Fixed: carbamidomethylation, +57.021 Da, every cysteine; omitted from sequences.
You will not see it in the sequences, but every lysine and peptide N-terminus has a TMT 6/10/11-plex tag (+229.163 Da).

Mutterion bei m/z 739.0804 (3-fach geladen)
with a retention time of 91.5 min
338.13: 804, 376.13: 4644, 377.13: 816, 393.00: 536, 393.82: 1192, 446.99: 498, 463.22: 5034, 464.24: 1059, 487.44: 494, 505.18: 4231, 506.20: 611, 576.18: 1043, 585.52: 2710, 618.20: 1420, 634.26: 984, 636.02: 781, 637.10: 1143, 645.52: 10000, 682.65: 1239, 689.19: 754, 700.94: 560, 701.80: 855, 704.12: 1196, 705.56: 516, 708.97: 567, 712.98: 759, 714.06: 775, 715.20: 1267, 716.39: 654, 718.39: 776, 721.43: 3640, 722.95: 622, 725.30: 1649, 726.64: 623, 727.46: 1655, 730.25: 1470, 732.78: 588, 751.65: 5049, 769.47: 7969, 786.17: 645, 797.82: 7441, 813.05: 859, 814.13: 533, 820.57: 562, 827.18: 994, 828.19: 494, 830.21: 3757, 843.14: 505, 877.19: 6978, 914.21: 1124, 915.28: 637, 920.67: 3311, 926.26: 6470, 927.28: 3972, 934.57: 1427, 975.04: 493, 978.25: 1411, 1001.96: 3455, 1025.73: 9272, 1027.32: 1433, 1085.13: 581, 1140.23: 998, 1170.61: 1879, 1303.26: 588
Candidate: EEDPIIPFSDGPIISK
Certainty: 0.99
Mods: only the fixed ones | Molecular formula: C96[13C]8H165N19[15N]2O31 | Share of listed intensity explained: 38% | Bonds covered: 8 of 15 | From protein: Roquin-2 (Rc3h2, P0C090) | Protein's organism: Mus musculus | Precursor neutral mass: 2214.219 Da
Peak identities: y1 (376.13); y1 13C (377.13); y5++ (393.82); y2 (463.22); y2 13C (464.24); y3 (576.18); y10++ (645.52); y4 (689.19); y11++ (701.80); b11++ (715.20); b13++ (820.57); b14++ (877.19); b15++ (920.67); b6 (926.26); b6 13C (927.28); b8 (1170.61)

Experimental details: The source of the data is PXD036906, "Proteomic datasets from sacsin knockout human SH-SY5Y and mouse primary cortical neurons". The material is from Mus musculus. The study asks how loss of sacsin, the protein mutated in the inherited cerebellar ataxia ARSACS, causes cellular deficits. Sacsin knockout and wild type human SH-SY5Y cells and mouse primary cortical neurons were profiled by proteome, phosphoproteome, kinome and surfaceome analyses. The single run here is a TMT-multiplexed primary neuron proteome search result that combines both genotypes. Digestion enzyme: trypsin. Fragmentation by CID. The fragment scans are low resolution (about ±0.5 m/z).